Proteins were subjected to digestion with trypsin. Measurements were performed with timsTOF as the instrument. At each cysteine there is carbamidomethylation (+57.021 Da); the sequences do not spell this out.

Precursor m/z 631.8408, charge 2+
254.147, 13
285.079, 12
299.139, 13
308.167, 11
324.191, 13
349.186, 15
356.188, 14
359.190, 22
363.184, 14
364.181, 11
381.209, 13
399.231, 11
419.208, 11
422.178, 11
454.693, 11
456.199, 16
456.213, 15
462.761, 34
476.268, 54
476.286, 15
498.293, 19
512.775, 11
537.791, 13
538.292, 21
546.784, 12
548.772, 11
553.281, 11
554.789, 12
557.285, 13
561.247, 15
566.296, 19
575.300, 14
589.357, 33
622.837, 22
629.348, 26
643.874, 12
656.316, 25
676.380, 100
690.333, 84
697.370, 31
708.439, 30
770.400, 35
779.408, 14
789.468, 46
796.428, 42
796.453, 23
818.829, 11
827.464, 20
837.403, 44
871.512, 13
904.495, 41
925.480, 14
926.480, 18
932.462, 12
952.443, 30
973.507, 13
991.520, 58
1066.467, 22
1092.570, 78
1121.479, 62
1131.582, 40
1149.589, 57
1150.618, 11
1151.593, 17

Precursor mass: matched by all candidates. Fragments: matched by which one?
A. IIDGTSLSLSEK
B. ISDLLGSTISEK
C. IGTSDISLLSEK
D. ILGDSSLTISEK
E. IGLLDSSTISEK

C: IGTSDISLLSEK. Per candidate, the matched b and y ions number 6 for A, 4 for B, 12 for C, 5 for D and 6 for E.

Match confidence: 99%
Peak annotations: b3-H2O (254.147), b4 (359.190), y3 (363.184), b5-H2O (456.213), y4 (476.268), y10-H2O²⁺ (537.791), y10²⁺ (546.784), y11-H2O²⁺ (566.296), y11²⁺ (575.300), y5 (589.357), prec-H2O²⁺ (622.837), b7-H2O (656.316), y6 (676.380), y7 (789.468), y8 (904.495), y9-H2O (973.507), y9 (991.520), y10 (1092.570), y11-H2O (1131.582), y11 (1149.589)